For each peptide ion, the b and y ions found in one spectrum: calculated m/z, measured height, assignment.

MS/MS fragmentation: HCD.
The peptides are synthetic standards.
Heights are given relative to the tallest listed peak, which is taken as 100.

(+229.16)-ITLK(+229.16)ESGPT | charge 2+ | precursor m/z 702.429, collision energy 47
217.118 23 y2
274.140 3 y3
343.254 83 b1
444.302 100 b2
457.826 8 b4 2+
522.347 10 b5 2+
557.386 40 b3
565.863 10 b6 2+
594.374 4 b7 2+
847.472 13 y6
914.644 2 b4
960.556 7 y7
1061.604 6 y8

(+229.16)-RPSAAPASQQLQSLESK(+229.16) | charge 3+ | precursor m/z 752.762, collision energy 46
285.682 5 b3 2+
321.200 8 b4 2+
356.719 29 b5 2+
376.276 53 y1
386.271 50 b1
396.737 4 y5 2+
405.245 51 b6 2+
440.764 40 b7 2+
463.308 100 y2
484.280 28 b8 2+
548.309 43 b9 2+
570.356 6 b3
592.350 59 y3
612.338 21 b10 2+
641.393 24 b4
668.880 3 b11 2+
705.434 24 y4
712.430 44 b5
732.910 2 b12 2+
792.466 40 y5
809.483 6 b6
880.520 15 b7
920.525 9 y6
967.552 21 b8
1033.609 4 y7
1095.611 17 b9
1161.668 1 y8
1223.669 4 b10

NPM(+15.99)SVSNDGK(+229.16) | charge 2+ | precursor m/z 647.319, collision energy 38
212.103 17 b2
359.138 10 b3
376.276 9 y1
433.297 69 y2
446.170 8 b4
548.324 26 y3
590.297 21 y9 2+
662.367 25 y4
749.399 100 y5
848.468 24 y6
935.500 53 y7
1082.535 6 y8

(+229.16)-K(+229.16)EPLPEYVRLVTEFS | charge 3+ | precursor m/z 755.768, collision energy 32
253.118 17 y2
294.218 4 b1 2+
358.739 65 b2 2+
407.265 22 b3 2+
463.807 100 b4 2+
576.855 17 b6 2+
658.387 9 b7 2+
707.921 4 b8 2+
716.471 9 b2
892.048 4 b11 2+
926.608 9 b4
942.572 4 b12 2+
1007.093 30 b13 2+
1113.594 4 y9
1339.689 35 y11
1549.826 13 y13

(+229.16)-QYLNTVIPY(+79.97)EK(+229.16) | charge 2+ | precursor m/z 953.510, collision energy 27
358.229 21 b1
376.276 20 y1
505.318 5 y2
521.292 14 b2
634.376 17 b3
748.419 13 b4
845.401 100 y4
849.467 14 b5
948.535 43 b6
958.485 40 y5
1057.553 8 y6
1061.619 64 b7
1158.601 5 y7
1272.644 7 y8
1385.728 3 y9
1530.744 3 b10
1548.791 3 y10

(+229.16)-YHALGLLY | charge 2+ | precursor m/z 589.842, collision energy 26
182.081 4 y1
295.165 19 y2
357.710 8 b4 2+
386.221 100 b5 2+
393.234 1 b1
442.763 98 b6 2+
465.271 1 y4
499.305 29 b7 2+
530.292 6 b2
601.330 11 b3
714.414 12 b4
771.435 22 b5
884.519 39 b6
997.603 5 b7

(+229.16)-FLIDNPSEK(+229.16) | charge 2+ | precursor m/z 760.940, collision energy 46
376.276 23 y1
377.239 100 b1
490.323 51 b2
505.318 9 y2
592.350 7 y3
603.407 10 b3
689.403 28 y4
718.434 32 b4
803.446 6 y5
832.477 6 b5
918.473 2 y6